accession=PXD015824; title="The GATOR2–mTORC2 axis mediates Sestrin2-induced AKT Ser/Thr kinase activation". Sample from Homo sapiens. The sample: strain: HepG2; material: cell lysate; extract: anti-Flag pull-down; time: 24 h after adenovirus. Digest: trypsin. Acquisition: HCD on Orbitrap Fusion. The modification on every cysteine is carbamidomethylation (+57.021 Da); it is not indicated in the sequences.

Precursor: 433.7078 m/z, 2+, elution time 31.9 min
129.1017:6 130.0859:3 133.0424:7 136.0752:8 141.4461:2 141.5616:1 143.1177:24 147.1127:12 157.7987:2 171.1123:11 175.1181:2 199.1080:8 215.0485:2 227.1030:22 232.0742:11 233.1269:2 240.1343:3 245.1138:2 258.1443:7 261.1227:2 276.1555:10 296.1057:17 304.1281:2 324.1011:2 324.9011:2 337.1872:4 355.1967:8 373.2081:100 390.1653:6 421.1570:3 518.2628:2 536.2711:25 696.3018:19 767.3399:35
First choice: VACYPEK
Assignment confidence: 0.99
Elemental formula: C38H59N9O12S
Calculated mass: 865.4004 Da
Bond coverage: 6 of 6
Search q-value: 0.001
Organism: Homo sapiens
Neutral mass: 865.401 Da
What each peak is:
| m/z | ion |
|---|---|
| 129.1017 | y1-H2O |
| 130.0859 | y1-NH3 |
| 133.0424 | imm(C(cam)) |
| 136.0752 | imm(Y) |
| 143.1177 | a2 |
| 147.1127 | y1 |
| 171.1123 | b2 |
| 199.1080 | internal-PE-CO |
| 227.1030 | internal-PE |
| 232.0742 | internal-AC |
| 233.1269 | internal-YP-CO |
| 258.1443 | y2-H2O |
| 261.1227 | internal-YP |
| 276.1555 | y2 |
| 296.1057 | internal-CY-CO |
| 324.1011 | internal-CY |
| 355.1967 | y3-H2O |
| 373.2081 | y3 |
| 390.1653 | internal-YPE |
| 421.1570 | internal-CYP |
| 518.2628 | y4-H2O |
| 536.2711 | y4 |
| 696.3018 | y5 |
| 767.3399 | y6 |